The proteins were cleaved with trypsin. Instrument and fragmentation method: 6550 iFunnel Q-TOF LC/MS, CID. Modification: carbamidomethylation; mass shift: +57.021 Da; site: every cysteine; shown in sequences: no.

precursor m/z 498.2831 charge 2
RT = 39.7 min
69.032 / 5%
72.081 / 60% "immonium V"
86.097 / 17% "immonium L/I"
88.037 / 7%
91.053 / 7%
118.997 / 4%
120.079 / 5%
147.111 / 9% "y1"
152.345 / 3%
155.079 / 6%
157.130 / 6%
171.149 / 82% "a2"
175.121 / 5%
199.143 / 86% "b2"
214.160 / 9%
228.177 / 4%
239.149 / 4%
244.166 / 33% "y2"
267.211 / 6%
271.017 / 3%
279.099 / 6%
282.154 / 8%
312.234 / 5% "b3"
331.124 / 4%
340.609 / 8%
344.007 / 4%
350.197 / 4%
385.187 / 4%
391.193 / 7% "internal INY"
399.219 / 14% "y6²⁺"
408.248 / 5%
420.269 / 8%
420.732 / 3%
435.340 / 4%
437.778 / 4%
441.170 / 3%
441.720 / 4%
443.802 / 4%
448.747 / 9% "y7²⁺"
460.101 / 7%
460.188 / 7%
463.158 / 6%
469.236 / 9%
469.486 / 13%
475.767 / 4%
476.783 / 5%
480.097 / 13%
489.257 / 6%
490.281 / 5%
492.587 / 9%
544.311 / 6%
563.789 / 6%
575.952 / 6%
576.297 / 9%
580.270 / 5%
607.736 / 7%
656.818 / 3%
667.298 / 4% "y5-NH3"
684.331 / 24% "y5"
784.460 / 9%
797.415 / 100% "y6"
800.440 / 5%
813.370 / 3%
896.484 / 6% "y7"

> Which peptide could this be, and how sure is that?
VVINYYPK
Estimated probability: 95%

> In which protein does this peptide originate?
Naringenin,2-oxoglutarate 3-dioxygenase (F3H, A0A1D8KVT4), residues 197 to 204; the same sequence is also encoded elsewhere (other genes: 2).

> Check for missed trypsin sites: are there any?
No missed sites.

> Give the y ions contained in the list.
y1, y2, y5, y6 and y7.